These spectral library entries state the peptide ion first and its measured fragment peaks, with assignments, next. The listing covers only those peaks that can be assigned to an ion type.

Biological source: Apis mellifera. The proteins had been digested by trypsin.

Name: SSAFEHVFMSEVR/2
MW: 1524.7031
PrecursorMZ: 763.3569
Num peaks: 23
72.080 25 imm V
110.069 54 imm H
120.082 66 imm F
175.115 39 y1+
228.100 72 b3-H2O+
246.103 33 b3+
274.183 84 y2+
306.144 16 internal SAF
414.171 20 internal FEH
502.752 35 y8++
504.216 13 b5-H2O+
558.778 32 y9-NH3++
567.288 11 y9++
631.288 29 a6+
641.270 13 b6-H2O+
659.291 13 b6+
758.333 14 b7+
768.375 100 y6+
769.369 31 y6+ M+1
867.438 74 y7+
905.406 20 b8+
1004.498 41 y8+
1133.562 27 y9+
Assignment confidence: 0.99

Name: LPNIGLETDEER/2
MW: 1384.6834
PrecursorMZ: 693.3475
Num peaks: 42
70.065 28 imm P
86.097 23 imm L/I
87.056 18 imm N
88.037 2 imm D
157.107 2 y1-H2O+
175.118 6 y1+
183.148 20 a2+
184.110 8 internal PN-CO
200.140 16 internal NI-CO
212.104 60 internal PN
213.104 5 internal PN M+1
228.132 5 internal NI
285.153 7 internal NIG
297.193 7 a3+
304.159 20 y2+
308.157 4 b3-NH3+
309.166 2 b3-NH3+ M+1
325.189 51 b3+
382.209 5 internal PNIG
410.276 16 a4+
433.204 23 y3+
438.270 5 b4+
467.295 10 a5+
495.288 4 b5+
548.230 4 y4+
588.276 1 y10++
608.373 2 b6+
627.806 2 y11-H2O++
628.297 8 y11-NH3++
636.804 26 y11++
649.277 22 y5+
684.340 2 p-H2O++
684.833 8 p-NH3++
760.308 4 y6-H2O+
778.318 23 y6+
891.409 18 y7+
930.409 2 y8-H2O+
948.422 100 y8+
1061.509 30 y9+
1175.553 30 y10+
1176.541 5 y10+ M+1
1272.604 4 y11+
Assignment confidence: 0.99

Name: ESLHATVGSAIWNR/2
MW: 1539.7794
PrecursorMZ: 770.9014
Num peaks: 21
86.099 48 imm L/I
110.071 100 imm H
175.119 47 y1+
217.078 24 b2+
272.129 12 y2-NH3+
289.166 17 y2+
449.213 21 b4-H2O+
467.220 57 b4+
475.249 17 y3+
538.267 26 b5+
606.299 51 y11++
621.307 13 b6-H2O+
639.318 28 b6+
706.371 20 y13++
706.863 19 y13++ M+1
761.892 42 p-H2O++
762.356 22 p-NH3++
803.415 29 y7+
1003.538 56 y9+
1074.569 56 y10+
1211.585 13 y11+
Assignment confidence: 0.90

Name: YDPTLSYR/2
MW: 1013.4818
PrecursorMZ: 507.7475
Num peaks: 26
70.066 96 imm P
136.076 100 imm Y
158.094 14 y1-NH3+
171.113 17 internal PT-CO
175.121 16 y1+
199.104 17 internal PT
201.127 2 internal LS
213.088 2 internal DP
251.102 36 a2+
279.097 5 b2+
284.155 8 internal TLS-H2O
296.123 2 internal DPT-H2O
302.176 4 internal TLS
314.131 1 internal DPT
321.159 3 y2-NH3+
368.705 30 y6++
399.227 4 internal PTLS
408.193 2 y3-NH3+
425.212 28 y3+
520.278 4 y4-H2O+
521.274 6 y4-NH3+
538.297 29 y4+
639.349 35 y5+
718.393 10 y6-H2O+
736.400 67 y6+
851.411 2 y7+
Assignment confidence: 0.99

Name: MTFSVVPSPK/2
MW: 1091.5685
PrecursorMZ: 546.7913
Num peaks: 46
70.066 17 imm P
72.082 16 imm V
74.061 5 imm T
84.082 9 imm K-NH3
104.053 62 imm M
105.054 3 imm M M+1
120.083 100 imm F
129.100 8 y1-H2O+
147.111 10 y1+
157.100 10 internal PS-CO
167.082 5 internal PS-H2O
185.093 9 internal PS
197.126 2 internal VP
205.100 50 a2+
207.110 5 internal FS-CO
215.085 32 b2-H2O+
217.095 11 internal FS-H2O
221.127 29 internal TF-CO
226.153 20 y2-H2O+
231.115 5 internal TF-H2O
233.096 23 b2+
235.108 28 internal FS
244.167 89 y2+
249.126 4 internal TF
284.161 3 internal VPS
286.173 4 internal SVV
313.182 6 y3-H2O+
316.168 21 internal FSV-H2O
317.176 4 internal FSV-H2O M+1
318.144 14 internal TFS-H2O
331.196 16 y3+
334.173 9 internal FSV
336.154 7 internal TFS
362.157 9 b3-H2O+
380.159 3 b3+
410.238 44 y4-H2O+
428.250 93 y4+
435.221 4 internal TFSV
449.187 3 b4-H2O+
527.316 35 y5+
626.388 17 y6+
713.416 51 y7+
842.481 3 y8-H2O+
860.486 36 y8+
943.525 2 y9-H2O+
961.531 12 y9+
Assignment confidence: 0.99